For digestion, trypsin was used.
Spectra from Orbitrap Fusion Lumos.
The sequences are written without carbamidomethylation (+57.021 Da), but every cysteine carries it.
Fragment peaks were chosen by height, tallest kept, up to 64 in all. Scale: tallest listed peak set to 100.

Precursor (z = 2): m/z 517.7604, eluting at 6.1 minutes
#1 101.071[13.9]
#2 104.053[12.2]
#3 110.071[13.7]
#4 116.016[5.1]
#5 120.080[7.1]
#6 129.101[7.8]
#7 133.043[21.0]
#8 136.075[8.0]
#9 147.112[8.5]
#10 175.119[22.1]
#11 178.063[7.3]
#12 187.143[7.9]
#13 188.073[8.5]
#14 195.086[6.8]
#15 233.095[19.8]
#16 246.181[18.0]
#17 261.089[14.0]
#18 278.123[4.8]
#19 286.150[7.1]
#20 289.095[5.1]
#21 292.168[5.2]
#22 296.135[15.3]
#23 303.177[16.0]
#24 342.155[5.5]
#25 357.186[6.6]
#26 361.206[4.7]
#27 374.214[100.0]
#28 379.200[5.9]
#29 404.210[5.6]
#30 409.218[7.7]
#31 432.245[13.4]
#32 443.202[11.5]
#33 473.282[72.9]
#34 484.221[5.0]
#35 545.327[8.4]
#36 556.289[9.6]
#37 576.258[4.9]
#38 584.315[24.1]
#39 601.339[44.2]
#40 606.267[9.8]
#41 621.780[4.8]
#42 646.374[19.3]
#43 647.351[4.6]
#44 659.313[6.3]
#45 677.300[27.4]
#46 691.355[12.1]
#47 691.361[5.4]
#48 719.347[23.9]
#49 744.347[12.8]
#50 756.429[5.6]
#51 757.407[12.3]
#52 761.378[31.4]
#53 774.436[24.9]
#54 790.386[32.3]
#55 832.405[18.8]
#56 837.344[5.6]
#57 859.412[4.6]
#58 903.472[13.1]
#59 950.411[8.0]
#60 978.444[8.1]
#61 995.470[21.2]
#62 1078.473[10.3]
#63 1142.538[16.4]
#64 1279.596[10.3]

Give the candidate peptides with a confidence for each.
1. MEQTIADVK, probability 90%

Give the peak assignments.
m/z 101.07: imm. Q
m/z 104.05: imm. M
m/z 129.10: y1-H2O
m/z 147.11: y1
m/z 233.10: a2
m/z 246.18: y2
m/z 261.09: b2
m/z 361.21: y3
m/z 432.25: y4
m/z 545.33: y5
m/z 646.37: y6
m/z 756.43: y7-H2O
m/z 757.41: y7-NH3
m/z 774.44: y7
m/z 903.47: y8

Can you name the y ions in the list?
y1, y2, y3, y4, y5, y6, y7 and y8.

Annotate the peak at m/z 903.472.
It is y8 at m/z 903.472: the last 8 residues (EQTIADVK), charge 1+.

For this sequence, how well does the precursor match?
Compared with the calculated m/z (517.7630), the error amounts to -5.0 ppm.

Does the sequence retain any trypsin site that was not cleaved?
Missed sites: 0.